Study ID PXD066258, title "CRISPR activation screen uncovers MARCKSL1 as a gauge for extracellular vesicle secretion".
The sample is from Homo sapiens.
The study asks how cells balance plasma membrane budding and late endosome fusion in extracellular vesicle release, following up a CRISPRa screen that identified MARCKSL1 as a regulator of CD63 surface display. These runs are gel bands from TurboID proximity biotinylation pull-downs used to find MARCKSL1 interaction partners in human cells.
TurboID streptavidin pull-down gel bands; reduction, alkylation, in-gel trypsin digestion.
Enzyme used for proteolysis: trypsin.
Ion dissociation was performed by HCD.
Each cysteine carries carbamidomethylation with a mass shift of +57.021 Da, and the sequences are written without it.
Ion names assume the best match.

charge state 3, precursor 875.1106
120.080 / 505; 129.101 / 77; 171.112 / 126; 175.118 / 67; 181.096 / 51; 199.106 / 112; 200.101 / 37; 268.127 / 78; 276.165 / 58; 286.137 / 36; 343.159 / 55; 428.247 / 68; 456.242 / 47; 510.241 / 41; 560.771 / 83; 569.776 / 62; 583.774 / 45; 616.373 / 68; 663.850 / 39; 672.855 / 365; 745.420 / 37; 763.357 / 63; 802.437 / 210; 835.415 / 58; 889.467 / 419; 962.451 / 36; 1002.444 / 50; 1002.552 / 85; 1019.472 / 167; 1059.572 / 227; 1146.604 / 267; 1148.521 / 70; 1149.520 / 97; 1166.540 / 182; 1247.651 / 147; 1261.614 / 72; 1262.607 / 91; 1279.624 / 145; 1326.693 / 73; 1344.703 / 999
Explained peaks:
m/z 120.080: immonium F
m/z 171.112: GL internal
m/z 175.118: y1+
m/z 181.096: PT-H2O internal
m/z 199.106: PT internal
m/z 200.101: b2+
m/z 268.127: PTS-H2O internal
m/z 276.165: y2+
m/z 286.137: PTS internal
m/z 343.159: PTSG internal
m/z 456.242: PTSGL internal
m/z 510.241: b10++
m/z 583.774: b11++
m/z 616.373: y5+
m/z 663.850: y13-H2O++
m/z 672.855: y13++
m/z 745.420: y6+
m/z 802.437: y7+
m/z 889.467: y8+
m/z 962.451: b9+
m/z 1002.444: b10-NH3+
m/z 1002.552: y9+
m/z 1019.472: b10+
m/z 1059.572: y10+
m/z 1146.604: y11+
m/z 1148.521: b11-H2O+
m/z 1149.520: b11-NH3+
m/z 1166.540: b11+
m/z 1247.651: y12+
m/z 1261.614: b12-H2O+
m/z 1262.607: b12-NH3+
m/z 1279.624: b12+
m/z 1326.693: y13-H2O+
m/z 1344.703: y13+
Candidate: QAGFKESDVGFIPTSGLSGENLITR
Confidence in the match: very high, 99%
Chemical formula: C115H183N31O39
Calculated monoisotopic mass: 2622.3289 Da
Precursor mass error: -7.2 ppm
Matched intensity: 93%
Cleavages seen: 15 of 24
Neutral mass: 2622.310 Da
Order not shown by the fragments: Q1-A2, G3-V9, N21-I23